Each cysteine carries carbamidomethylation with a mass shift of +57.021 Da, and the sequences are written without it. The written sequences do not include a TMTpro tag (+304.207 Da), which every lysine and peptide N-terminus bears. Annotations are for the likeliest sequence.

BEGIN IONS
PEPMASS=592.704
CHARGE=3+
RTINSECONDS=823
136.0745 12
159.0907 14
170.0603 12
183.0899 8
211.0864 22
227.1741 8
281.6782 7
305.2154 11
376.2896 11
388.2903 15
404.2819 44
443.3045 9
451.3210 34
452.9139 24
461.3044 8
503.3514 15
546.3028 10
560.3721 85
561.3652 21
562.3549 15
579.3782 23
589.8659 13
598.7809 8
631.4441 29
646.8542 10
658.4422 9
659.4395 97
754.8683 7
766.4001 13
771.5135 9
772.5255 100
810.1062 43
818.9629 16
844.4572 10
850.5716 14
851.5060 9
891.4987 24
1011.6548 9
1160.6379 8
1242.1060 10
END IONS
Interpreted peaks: y1 (451.32); y2 (579.38); y5 (891.50); b1 (404.28); b2 (503.35); b3 (560.37); b4 (659.44); b5 (772.53); b8 (1011.65); y2-H2O (561.37); y2-NH3 (562.35); y2-NH3(2+) (281.68); a1 (376.29); a4 (631.44); int LL (227.17); immonium W (159.09); intact tag (305.22)
Matches:
  VVGVLLGS(-18.01)WQK, probable, 85%
Calculated monoisotopic mass: 1775.0955 Da
Share of listed intensity explained: 65%
Backbone bonds with an ion: 9 of 10
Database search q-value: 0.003
Stretches of unproven order: G7-S8

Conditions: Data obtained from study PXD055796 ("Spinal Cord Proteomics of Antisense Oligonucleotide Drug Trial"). Sample source (organism): Homo sapiens. Recorded for this sample: run type: fraction series; material: spinal cord tissue; extract: high-pH reversed-phase peptide fraction; fraction: 62. enzyme=trypsin. Mass spectrometer: Orbitrap Astral. Fragmentation method: HCD.